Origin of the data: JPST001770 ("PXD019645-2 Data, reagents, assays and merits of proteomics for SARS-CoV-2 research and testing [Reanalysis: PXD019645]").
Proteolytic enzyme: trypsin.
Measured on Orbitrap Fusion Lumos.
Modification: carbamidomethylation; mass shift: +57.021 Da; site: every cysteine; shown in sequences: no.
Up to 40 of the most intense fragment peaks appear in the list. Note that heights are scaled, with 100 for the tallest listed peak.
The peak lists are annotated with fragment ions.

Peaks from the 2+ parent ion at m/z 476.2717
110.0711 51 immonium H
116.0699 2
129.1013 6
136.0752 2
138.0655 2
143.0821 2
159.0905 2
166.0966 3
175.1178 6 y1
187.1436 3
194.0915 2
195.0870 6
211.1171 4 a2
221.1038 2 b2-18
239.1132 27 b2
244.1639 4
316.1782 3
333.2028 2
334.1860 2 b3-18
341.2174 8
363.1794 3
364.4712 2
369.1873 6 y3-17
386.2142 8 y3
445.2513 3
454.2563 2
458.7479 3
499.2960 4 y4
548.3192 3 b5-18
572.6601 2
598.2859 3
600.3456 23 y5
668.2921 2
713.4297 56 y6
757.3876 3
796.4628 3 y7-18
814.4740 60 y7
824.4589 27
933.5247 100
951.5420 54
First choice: HTITIPNR
Posterior probability: 0.99
Modified residues: none | Elemental formula: C41H70N14O12 | Mass error: -1.0 ppm | Intensity explained: 51% | Precursor neutral mass: 950.529 Da | Stretches of unproven order: P6-N7